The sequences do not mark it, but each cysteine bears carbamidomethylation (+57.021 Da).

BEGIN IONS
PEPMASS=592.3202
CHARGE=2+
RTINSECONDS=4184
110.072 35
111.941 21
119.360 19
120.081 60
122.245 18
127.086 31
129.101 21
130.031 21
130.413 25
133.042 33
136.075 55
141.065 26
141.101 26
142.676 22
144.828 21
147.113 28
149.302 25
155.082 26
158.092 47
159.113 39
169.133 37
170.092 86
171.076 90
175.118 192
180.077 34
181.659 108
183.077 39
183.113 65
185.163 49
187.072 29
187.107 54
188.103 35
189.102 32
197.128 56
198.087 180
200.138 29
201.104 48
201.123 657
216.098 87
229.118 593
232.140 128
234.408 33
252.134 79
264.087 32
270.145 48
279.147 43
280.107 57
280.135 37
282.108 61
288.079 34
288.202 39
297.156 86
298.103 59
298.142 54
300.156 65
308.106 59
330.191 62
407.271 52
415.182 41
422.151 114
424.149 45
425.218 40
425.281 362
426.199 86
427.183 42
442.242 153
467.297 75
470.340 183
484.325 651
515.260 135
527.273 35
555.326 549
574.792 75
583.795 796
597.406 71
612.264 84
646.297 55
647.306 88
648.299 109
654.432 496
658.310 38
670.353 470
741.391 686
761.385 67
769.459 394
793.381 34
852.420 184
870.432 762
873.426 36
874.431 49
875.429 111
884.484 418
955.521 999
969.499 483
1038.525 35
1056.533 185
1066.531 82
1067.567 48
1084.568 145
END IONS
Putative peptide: VEADDGLPVIR
Confidence in the match: 99%
Share of listed intensity explained: 37%
Bonds covered: 9 of 10
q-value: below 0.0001
Taxon: Mycobacterium tuberculosis
Measured neutral mass: 1182.626 Da
Residues the ladder does not order: P8-V9
Explained peaks: 158.092: y1-NH3, 169.133: int. PV-CO, 175.118: y1, 187.072: int. AD, 197.128: int. PV, 201.123: a2, 229.118: b2, 288.202: y2, 300.156: b3, 415.182: b4, 467.297: y4-NH3, 484.325: y4, 597.406: y5, 654.432: y6, 769.459: y7, 884.484: y8, 955.521: y9, 1084.568: y10
Looks chimeric with: CFNIMPADGR (2+), giving 232.140: y2, 308.106: b2, 422.151: b3, 515.260: y5, 646.297: y6, 873.426: y8

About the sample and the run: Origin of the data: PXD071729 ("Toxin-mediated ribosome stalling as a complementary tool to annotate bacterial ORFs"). Sample from Mycobacterium tuberculosis H37Rv. Enzyme used for proteolysis: trypsin. Instrument of acquisition: Orbitrap Eclipse.